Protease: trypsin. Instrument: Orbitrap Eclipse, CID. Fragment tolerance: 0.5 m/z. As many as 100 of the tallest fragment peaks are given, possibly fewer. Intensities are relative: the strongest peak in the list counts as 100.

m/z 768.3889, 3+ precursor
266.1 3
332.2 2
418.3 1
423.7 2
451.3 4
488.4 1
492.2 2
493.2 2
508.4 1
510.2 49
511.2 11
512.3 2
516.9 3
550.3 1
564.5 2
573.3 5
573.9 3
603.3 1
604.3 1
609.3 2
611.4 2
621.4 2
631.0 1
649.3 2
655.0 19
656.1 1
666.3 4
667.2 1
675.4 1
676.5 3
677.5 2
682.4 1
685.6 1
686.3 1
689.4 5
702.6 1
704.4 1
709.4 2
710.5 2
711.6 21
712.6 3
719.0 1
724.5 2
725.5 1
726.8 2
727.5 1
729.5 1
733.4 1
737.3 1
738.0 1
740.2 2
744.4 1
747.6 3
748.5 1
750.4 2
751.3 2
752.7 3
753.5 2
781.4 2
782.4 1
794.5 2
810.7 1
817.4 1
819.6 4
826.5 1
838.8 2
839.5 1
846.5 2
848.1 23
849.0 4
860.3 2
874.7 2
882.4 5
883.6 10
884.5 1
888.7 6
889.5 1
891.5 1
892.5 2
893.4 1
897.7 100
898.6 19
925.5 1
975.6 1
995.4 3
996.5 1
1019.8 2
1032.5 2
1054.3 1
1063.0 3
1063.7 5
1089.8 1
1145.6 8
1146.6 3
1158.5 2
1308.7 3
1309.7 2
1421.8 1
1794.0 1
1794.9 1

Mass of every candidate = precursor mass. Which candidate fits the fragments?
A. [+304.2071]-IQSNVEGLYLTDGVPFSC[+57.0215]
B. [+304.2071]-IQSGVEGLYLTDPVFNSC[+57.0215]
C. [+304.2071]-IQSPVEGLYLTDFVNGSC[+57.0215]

Answer: A

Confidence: 99%
Marked peaks:
m/z 266.1: y2
m/z 492.2: y4-H2O
m/z 510.2: y4
m/z 511.2: y4 iso1
m/z 516.9: b7²⁺
m/z 609.3: y5
m/z 655.0: b9²⁺
m/z 666.3: y6
m/z 667.2: y6 iso1
m/z 711.6: b10²⁺
m/z 747.6: b4
m/z 748.5: b4 iso1
m/z 819.6: b12²⁺
m/z 848.1: b13²⁺
m/z 882.4: y8
m/z 888.7: b14-H2O²⁺
m/z 897.7: b14²⁺
m/z 995.4: y9
m/z 996.5: y9 iso1
m/z 1019.8: b16²⁺
m/z 1063.0: b17²⁺
m/z 1145.6: b8
m/z 1146.6: b8 iso1
m/z 1158.5: y10
m/z 1308.7: b9
m/z 1309.7: b9 iso1